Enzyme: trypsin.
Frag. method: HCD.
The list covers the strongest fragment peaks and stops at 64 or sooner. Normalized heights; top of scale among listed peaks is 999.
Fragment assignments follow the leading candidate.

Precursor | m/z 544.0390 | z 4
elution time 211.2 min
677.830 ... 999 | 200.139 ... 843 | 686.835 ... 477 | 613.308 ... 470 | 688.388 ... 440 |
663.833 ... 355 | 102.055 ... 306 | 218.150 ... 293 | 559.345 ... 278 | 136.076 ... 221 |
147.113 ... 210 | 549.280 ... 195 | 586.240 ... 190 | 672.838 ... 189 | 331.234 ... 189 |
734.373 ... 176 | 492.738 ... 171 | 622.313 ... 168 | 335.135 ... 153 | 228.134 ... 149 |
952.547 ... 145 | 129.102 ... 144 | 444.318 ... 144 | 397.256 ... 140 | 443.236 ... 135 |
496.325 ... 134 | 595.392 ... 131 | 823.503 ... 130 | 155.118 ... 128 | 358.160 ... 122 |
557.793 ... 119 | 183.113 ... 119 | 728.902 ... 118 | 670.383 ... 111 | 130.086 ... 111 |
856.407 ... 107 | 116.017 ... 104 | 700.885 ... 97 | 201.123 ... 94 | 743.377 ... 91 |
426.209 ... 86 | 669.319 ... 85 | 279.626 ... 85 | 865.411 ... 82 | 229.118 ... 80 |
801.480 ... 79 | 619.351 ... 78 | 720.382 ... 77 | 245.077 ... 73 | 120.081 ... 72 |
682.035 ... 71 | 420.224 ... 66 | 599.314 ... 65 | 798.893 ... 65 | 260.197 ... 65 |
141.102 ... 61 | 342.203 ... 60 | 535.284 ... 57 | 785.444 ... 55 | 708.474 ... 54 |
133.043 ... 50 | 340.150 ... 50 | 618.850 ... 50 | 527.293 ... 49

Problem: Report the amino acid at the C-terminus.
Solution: K, lysine.

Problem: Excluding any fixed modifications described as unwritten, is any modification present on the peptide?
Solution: Yes. Modification entry: carbamidomethylation on C5.

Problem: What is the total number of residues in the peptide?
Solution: 18 residues in total.

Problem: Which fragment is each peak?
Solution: {"b11-H2O²⁺": 677.830, "y2-H2O": 200.139, "b11²⁺": 686.835, "b10-H2O²⁺": 613.308, "y6": 688.388, "a1": 102.055, "y2": 218.150, "y5": 559.345, "y1": 147.113, "b9-H2O²⁺": 549.280, "b5-H2O": 586.240, "y3": 331.234, "b12-H2O²⁺": 734.373, "b8-H2O²⁺": 492.738, "b10²⁺": 622.313, "y1-H2O": 129.102, "y4": 444.318, "int. LED": 358.160, "y12²⁺": 728.902, "y6-H2O": 670.383, "y1-NH3": 130.086, "b14-H2O²⁺": 856.407, "y2-NH3": 201.123, "b12²⁺": 743.377, "b4-H2O": 426.209, "b14²⁺": 865.411, "int. DL": 229.118, "int. ED": 245.077, "y17³⁺": 682.035, "b13-H2O²⁺": 798.893, "int. DLL": 342.203, "y13²⁺": 785.444, "immonium C(cam)": 133.043, "int. LED-H2O": 340.150, "int. ERIQ": 527.293}

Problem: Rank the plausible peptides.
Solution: ESRAC[Carbamidomethyl]LERIQELEDLLAK (99%)

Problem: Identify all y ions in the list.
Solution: y1, y2, y3, y4, y5, y6, y12, y13 and y17.

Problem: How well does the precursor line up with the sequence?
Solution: Theoretical m/z 544.0375; mass error +2.8 ppm.

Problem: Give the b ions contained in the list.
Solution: b10, b11, b12 and b14.